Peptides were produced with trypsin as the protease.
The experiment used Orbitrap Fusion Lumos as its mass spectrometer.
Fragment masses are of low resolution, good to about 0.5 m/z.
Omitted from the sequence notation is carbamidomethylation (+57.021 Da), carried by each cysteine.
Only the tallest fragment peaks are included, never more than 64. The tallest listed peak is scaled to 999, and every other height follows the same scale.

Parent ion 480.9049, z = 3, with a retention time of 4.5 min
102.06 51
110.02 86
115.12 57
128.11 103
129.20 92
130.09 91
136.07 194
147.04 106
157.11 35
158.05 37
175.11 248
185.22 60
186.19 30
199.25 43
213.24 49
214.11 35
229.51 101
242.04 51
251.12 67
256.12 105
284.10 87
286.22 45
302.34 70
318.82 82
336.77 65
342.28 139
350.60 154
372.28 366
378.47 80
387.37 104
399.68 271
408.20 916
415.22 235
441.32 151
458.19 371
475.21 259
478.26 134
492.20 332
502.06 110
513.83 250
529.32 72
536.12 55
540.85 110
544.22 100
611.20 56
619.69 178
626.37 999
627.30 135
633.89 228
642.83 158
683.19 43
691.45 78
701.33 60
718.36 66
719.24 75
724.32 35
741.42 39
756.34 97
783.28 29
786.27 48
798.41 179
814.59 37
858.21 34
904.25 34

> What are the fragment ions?
y1-H2O at 157.11; y1 at 175.11; b2 at 286.22; b5^2 at 350.60; b6^2 at 408.20; b3 at 415.22; y3 at 458.19; prec-H2O^3 at 475.21; b8^2 at 492.20; y8^2 at 513.83; y4 at 529.32; b9^2 at 540.85; b4 at 544.22; y5 at 626.37; y5 isotope at 627.30; b10^2 or y10-H2O^2 at 633.89; y10^2 at 642.83; y6 at 741.42

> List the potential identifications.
{"REEERDPAPWR": "99%"}